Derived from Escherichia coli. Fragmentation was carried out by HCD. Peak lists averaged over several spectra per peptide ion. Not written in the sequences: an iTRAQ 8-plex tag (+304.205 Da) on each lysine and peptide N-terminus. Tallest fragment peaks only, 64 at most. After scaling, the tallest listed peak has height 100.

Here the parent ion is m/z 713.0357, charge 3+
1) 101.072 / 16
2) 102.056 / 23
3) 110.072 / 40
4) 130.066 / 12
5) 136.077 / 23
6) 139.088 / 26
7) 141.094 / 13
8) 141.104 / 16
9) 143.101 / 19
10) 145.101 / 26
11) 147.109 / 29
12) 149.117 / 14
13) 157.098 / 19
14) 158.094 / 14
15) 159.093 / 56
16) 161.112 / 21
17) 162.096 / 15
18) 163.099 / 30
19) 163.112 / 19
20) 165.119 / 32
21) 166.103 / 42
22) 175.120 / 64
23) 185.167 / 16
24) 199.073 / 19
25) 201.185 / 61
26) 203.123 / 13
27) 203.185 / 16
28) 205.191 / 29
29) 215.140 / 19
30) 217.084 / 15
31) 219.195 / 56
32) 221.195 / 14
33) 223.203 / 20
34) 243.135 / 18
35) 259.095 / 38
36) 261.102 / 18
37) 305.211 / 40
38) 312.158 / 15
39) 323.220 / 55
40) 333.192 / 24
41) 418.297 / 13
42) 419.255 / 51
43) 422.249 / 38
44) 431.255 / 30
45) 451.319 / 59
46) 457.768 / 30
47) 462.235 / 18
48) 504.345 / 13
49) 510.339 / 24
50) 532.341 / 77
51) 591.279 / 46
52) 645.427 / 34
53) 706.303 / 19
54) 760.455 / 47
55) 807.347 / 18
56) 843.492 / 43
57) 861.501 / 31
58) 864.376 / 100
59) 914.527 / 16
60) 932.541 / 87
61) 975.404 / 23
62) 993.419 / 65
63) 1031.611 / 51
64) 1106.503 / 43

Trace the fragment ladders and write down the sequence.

With m/z 713.0357 and charge 3+, the precursor has a neutral mass of 2136.085 Da.

The y ions, taken from the C-terminus, build up from water plus a proton (19.018):
y1 175.120: +156.102 = R
y3 333.192: +158.072 = a gap, perhaps A + S, or G + T
y4 462.235: +129.043 = E
y5 591.279: +129.044 = E
y6 706.303: +115.024 = D
y7 807.347: +101.044 = T
y8 864.376: +57.029 = G
y9 993.419: +129.043 = E
y10 1106.503: +113.084 = L/I
Last y -> MH+ (whole peptide): 1030.59 = an unread stretch

b-ion ladder, read starting at the N-terminus, from a single proton (1.007):
b1 419.255: +418.248 = N with the terminal +304.21
b2 532.341: +113.086 = L/I
b3 645.427: +113.086 = L/I
b4 760.455: +115.028 = D
b5 861.501: +101.046 = T
b6 932.541: +71.040 = A
b7 1031.611: +99.070 = V

That gives NLLDTAVLEGTDEE[158.072 Da]R; these steps do not settle the rest. L = Leu or Ile.

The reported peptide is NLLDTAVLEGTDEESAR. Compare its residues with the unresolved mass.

Gap 158.072 -> SA (158.069)
Whole peptide: calculated 2136.085 Da, measured 2136.085.

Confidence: near certain, 99%
What each peak is: {"102.06": "imm E", "158.09": "y1-NH3", "175.12": "y1", "199.07": "internal-DT-H2O", "215.14": "internal-LE-CO", "217.08": "internal-DT", "243.14": "internal-LE", "259.10": "internal-EE", "305.21": "cleaved tag", "333.19": "y3", "419.26": "b1", "462.24": "y4", "504.35": "a2", "532.34": "b2", "591.28": "y5", "645.43": "b3", "706.30": "y6", "760.46": "b4", "807.35": "y7", "843.49": "b5-H2O", "861.50": "b5", "864.38": "y8", "914.53": "b6-H2O", "932.54": "b6", "975.40": "y9-H2O", "993.42": "y9", "1031.61": "b7", "1106.50": "y10"}